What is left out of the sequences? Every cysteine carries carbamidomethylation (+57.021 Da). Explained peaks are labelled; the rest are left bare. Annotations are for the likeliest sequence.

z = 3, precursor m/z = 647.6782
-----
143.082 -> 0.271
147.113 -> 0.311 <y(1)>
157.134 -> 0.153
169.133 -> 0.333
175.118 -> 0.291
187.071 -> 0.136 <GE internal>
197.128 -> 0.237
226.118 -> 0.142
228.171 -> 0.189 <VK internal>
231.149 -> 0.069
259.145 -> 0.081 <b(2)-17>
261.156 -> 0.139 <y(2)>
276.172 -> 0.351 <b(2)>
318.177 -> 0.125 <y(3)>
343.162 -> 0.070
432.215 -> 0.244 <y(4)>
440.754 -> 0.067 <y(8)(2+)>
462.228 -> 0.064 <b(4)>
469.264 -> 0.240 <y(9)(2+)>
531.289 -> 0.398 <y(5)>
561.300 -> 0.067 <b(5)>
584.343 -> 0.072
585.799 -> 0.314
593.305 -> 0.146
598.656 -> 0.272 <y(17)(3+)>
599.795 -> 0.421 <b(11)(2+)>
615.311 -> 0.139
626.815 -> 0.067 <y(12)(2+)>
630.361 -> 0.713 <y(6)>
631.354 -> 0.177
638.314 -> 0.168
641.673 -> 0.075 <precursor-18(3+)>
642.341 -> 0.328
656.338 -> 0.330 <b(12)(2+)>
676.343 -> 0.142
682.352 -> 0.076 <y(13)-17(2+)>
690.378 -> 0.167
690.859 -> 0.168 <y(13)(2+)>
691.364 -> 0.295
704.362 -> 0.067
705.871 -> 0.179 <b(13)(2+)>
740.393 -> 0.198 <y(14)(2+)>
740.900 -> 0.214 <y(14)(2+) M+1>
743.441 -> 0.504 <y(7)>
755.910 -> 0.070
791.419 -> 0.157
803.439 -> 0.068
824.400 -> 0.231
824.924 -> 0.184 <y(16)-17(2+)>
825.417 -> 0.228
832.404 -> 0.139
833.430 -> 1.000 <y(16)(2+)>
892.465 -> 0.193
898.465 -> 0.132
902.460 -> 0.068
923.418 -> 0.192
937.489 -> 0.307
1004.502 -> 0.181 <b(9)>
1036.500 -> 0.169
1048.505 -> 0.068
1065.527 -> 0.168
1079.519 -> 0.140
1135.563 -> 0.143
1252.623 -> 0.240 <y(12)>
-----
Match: FKGEVKAEDGHLVVNGNK
Confidence: 99%
PTMs: none; Chemical formula: C85H137N25O27; Error: +0.6 ppm; Bond coverage: 14 of 17; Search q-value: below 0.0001; Protein: Glyceraldehyde-3-phosphate dehydrogenase (100118170, A0A7M7QU19); Position in protein: 53-70; Precursor neutral mass: 1940.013 Da; Stretches of unproven order: G3-E4, A7-D9

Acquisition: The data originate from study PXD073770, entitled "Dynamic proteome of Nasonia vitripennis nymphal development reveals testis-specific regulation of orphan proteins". Taxon: Nasonia vitripennis. The proteins had been digested by trypsin. What were the spectra measured on? Q Exactive HF.